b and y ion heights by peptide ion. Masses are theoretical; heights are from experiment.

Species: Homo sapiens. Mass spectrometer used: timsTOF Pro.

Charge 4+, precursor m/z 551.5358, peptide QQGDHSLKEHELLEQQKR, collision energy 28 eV
257.12 : 38 b2
283.62 : 39 b5²⁺
303.21 : 61 y2
429.17 : 11 b4
431.27 : 38 y3
457.77 : 73 y7²⁺
522.30 : 69 y8²⁺
559.33 : 38 y4
590.83 : 26 y9²⁺
688.37 : 100 y5
701.84 : 60 b12²⁺
719.39 : 25 y11²⁺
766.35 : 12 b7
801.46 : 44 y6
819.45 : 47 y13²⁺
914.54 : 56 y7
1180.64 : 22 y9

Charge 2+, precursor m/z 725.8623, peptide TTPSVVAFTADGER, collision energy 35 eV
304.16 : 49 y2
361.18 : 39 y3
476.21 : 55 y4
486.26 : 21 b5
547.25 : 20 y5
585.32 : 21 b6
648.29 : 100 y6
656.36 : 50 b7
795.36 : 54 y7
803.43 : 30 b8
866.40 : 84 y8
965.47 : 86 y9
1064.54 : 21 y10
1151.57 : 47 y11
1248.62 : 34 y12

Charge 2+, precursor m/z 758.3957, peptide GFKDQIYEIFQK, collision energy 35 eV
422.24 : 21 y3
448.22 : 12 b4
535.32 : 28 y4
576.28 : 26 b5
664.37 : 93 y5
689.36 : 71 b6
827.43 : 22 y6
852.43 : 25 b7
940.51 : 100 y7
981.47 : 38 b8
1068.57 : 68 y8
1094.55 : 54 b9
1183.60 : 55 y9
1241.62 : 25 b10
1369.68 : 22 b11

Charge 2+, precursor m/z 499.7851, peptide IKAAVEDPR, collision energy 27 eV
272.17 : 100 y2
313.22 : 51 b3
384.26 : 34 b4
483.33 : 66 b5
727.40 : 30 b7
757.38 : 98 y7

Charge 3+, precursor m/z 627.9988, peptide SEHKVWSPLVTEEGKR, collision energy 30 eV
354.14 : 50 b3
360.24 : 20 y3
409.72 : 58 y7²⁺
476.24 : 100 b8²⁺
482.24 : 44 b4
489.28 : 45 y4
514.79 : 41 y9²⁺
532.78 : 40 b9²⁺
581.30 : 33 b5
582.31 : 56 b10²⁺
618.32 : 6 y5
651.35 : 35 y11²⁺
700.88 : 79 y12²⁺
719.37 : 49 y6
764.93 : 33 y13²⁺
767.38 : 62 b6
818.44 : 60 y7
833.46 : 26 y14²⁺
854.42 : 8 b7
854.44 : 30 b15²⁺
931.52 : 6 y8
1028.57 : 18 y9
1064.55 : 15 b9
1115.61 : 23 y10
1163.62 : 15 b10
1301.68 : 9 y11
1400.75 : 19 y12

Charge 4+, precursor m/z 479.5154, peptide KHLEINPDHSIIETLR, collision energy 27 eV
266.16 : 20 b2
379.25 : 37 b3
389.25 : 53 y3
484.78 : 38 y8²⁺
508.29 : 37 b4
518.29 : 100 y4
542.29 : 27 y9²⁺
542.78 : 37 b9²⁺
586.30 : 42 b10²⁺
590.82 : 29 y10²⁺
621.37 : 22 b5
631.38 : 62 y5
647.84 : 19 y11²⁺
735.41 : 16 b6
744.46 : 26 y6
831.49 : 46 y7
947.49 : 9 b8
968.55 : 29 y8
1083.58 : 16 y9
1084.55 : 8 b9
1180.63 : 17 y10
1294.68 : 20 y11

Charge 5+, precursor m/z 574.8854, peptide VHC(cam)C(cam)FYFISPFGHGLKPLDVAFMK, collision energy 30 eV
496.26 : 25 y4
557.20 : 69 b4
706.89 : 31 y13²⁺
710.35 : 15 y6
823.44 : 81 y7
828.95 : 100 y15²⁺
855.37 : 12 b14²⁺
867.33 : 26 b6
920.49 : 28 y8
1412.77 : 12 y13

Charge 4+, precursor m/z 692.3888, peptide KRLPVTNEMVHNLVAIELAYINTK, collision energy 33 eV
362.20 : 63 y3
411.74 : 95 y7²⁺
475.29 : 83 y4
532.80 : 20 y9²⁺
594.41 : 38 b5
638.35 : 83 y5
709.39 : 100 y6
710.38 : 42 b12²⁺
809.50 : 18 b7
816.46 : 33 b14²⁺
822.47 : 17 y7
851.97 : 65 b15²⁺
908.52 : 70 b16²⁺
938.54 : 47 b8
951.51 : 37 y8
973.04 : 37 b17²⁺
1065.10 : 97 b19²⁺
1146.63 : 37 b20²⁺